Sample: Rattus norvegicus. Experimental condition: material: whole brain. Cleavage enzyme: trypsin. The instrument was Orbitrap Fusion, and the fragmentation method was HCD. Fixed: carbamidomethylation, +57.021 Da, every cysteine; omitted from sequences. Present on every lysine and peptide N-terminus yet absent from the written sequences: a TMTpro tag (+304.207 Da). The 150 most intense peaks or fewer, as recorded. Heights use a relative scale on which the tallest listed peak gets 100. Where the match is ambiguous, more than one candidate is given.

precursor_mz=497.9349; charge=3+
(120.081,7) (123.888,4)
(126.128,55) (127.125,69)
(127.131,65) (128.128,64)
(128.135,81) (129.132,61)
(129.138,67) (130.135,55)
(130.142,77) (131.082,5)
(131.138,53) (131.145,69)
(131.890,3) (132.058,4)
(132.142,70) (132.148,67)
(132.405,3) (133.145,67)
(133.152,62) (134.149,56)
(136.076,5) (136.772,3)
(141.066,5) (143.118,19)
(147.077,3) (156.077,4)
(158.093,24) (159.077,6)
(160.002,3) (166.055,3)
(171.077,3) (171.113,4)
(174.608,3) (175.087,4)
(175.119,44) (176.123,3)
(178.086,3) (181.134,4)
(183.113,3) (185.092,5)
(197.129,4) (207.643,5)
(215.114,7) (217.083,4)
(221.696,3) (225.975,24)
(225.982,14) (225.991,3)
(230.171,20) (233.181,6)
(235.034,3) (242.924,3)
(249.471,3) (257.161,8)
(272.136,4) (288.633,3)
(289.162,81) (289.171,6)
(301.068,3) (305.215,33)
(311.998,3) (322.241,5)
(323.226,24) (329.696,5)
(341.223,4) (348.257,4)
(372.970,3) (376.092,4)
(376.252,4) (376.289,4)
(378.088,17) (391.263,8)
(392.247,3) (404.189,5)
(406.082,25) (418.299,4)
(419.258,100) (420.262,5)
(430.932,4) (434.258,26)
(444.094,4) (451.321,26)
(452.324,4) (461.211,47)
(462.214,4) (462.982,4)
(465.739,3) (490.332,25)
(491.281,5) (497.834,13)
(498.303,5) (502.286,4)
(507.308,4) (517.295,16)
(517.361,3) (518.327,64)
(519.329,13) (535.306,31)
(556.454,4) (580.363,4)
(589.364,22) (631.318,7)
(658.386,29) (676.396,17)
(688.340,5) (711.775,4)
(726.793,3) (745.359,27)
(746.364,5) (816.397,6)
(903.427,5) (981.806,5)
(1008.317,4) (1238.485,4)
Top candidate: NVASAGGGIGDGGR
Conf.: almost certain
Modified residues: only the fixed ones | Precursor mass error: +4.5 ppm | Matched intensity: 78% | Bond coverage: 11 of 13 | Organism: Rattus norvegicus | Residues whose order the peaks leave open: G8-I9
Fragment assignments:
- 126.128: reporter ion
- 127.125: reporter ion
- 127.131: reporter ion
- 128.128: reporter ion
- 128.135: reporter ion
- 129.132: reporter ion
- 129.138: reporter ion
- 130.135: reporter ion
- 130.142: reporter ion
- 131.082: int(AS-CO)
- 131.138: reporter ion
- 131.145: reporter ion
- 132.142: reporter ion
- 132.148: reporter ion
- 133.145: reporter ion
- 133.152: reporter ion
- 134.149: reporter ion
- 141.066: int(AS-H2O)
- 143.118: int(VA-CO)
- 158.093: y1-NH3
- 159.077: int(AS)
- 171.113: int(VA)
- 175.119: y1
- 176.123: y1 iso1
- 215.114: y2-NH3
- 272.136: y3-NH3
- 289.162: y3
- 305.215: whole tag
- 391.263: a1
- 404.189: y4
- 419.258: b1
- 420.262: b1 iso1
- 461.211: y5
- 462.214: y5 iso1
- 490.332: a2
- 518.327: b2
- 519.329: b2 iso1
- 589.364: b3
- 631.318: y7
- 658.386: b4-H2O
- 676.396: b4
- 688.340: y8
- 745.359: y9
- 746.364: y9 iso1
- 816.397: y10
- 903.427: y11